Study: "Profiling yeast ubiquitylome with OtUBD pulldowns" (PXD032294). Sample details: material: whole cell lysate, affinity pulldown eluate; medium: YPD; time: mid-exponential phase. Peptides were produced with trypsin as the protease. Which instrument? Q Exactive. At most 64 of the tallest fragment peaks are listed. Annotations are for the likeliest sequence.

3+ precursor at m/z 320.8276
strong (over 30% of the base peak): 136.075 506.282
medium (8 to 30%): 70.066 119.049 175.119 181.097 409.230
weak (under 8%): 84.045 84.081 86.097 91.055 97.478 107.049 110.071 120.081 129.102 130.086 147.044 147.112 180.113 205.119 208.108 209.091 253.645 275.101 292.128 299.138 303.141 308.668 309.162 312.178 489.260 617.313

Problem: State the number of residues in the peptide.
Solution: Its length is 7 residues.

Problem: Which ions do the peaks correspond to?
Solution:
175.119	y1
312.178	y2
409.230	y3
205.119	y3++
506.282	y4
253.645	y4++
489.260	y4-NH3
617.313	y5-NH3
309.162	y5-NH3++
299.138	a2
292.128	int(YQ)
70.066	P immonium
84.045	Q-NH3 immonium
110.071	H immonium
136.075	Y immonium

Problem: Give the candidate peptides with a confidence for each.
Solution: YYQPPHR (98%)

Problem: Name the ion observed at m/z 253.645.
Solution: The signal at m/z 253.645 is annotated y4++: the last 4 residues (PPHR), charge 2+.

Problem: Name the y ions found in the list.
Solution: y1, y2, y3 and y4.

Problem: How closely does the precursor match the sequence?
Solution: Taking 320.8277 as the calculated m/z, the error equals -0.4 ppm.

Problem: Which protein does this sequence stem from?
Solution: Coatomer subunit zeta (RET3, P53600), residues 26 to 32.